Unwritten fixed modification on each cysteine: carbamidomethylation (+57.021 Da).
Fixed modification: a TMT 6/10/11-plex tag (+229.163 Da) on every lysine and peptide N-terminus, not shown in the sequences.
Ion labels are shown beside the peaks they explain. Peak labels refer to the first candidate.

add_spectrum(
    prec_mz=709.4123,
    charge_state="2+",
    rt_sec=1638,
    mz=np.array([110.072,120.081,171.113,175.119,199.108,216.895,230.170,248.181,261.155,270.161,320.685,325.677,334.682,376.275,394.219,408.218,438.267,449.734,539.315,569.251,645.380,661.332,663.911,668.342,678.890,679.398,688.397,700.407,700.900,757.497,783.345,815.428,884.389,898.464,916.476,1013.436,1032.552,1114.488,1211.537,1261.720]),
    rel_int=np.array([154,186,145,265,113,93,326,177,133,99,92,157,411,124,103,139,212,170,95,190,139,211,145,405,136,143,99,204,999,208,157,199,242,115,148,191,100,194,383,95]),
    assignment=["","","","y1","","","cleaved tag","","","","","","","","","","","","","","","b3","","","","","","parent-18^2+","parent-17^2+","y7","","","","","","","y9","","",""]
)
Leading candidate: RCDIIVISGR
How sure: fairly confident
PTMs: only the fixed ones
Chemical formula: C57[13C]4H109N18[15N]O17S
Monoisotopic mass: 1416.8074 Da
Precursor mass error: +1.9 ppm
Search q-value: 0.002
Organism: Rattus norvegicus
Precursor neutral mass: 1416.810 Da

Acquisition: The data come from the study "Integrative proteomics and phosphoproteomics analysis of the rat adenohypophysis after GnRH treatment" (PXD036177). The sample under study is from Rattus norvegicus. Sample details: material: adenohypophysis; multiplexed conditions: negative control and GnRH (gonadorelin) treated. Peptides were produced with trypsin as the protease. The instrument was Q Exactive HF, and the fragmentation method was HCD.